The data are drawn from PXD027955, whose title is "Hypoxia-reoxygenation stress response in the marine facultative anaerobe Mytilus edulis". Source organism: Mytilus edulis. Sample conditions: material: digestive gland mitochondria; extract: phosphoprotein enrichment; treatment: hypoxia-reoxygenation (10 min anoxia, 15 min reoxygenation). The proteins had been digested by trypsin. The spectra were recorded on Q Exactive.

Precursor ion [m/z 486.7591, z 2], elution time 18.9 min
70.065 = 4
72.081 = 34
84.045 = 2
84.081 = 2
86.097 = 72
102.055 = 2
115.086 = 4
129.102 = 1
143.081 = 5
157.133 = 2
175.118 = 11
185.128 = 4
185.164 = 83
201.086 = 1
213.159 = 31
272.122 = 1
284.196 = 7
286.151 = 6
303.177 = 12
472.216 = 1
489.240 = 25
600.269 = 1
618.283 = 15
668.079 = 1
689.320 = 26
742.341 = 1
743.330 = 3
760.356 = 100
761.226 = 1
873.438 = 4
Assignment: VIAAEGEQR
Probability: 0.50
Could also be: VLAAEGEQR (prob. 0.50)
Leucine and isoleucine cannot be told apart here.
Fragment ions, taking the likeliest candidate: imm. V at 72.081 | imm. E-H2O at 84.045 | imm. L/I at 86.097 | imm. E at 102.055 | internal-AA-CO at 115.086 | internal-AA at 143.081 | internal-IA-CO at 157.133 | y1 at 175.118 | internal-IA at 185.128 | a2 at 185.164 | internal-AE at 201.086 | b2 at 213.159 | internal-AAE at 272.122 | b3 at 284.196 | y2-NH3 at 286.151 | y2 at 303.177 | y4-NH3 at 472.216 | y4 at 489.240 | y5-H2O at 600.269 | y5 at 618.283 | y6 at 689.320 | y7-H2O at 742.341 | y7-NH3 at 743.330 | y7 at 760.356 | y8 at 873.438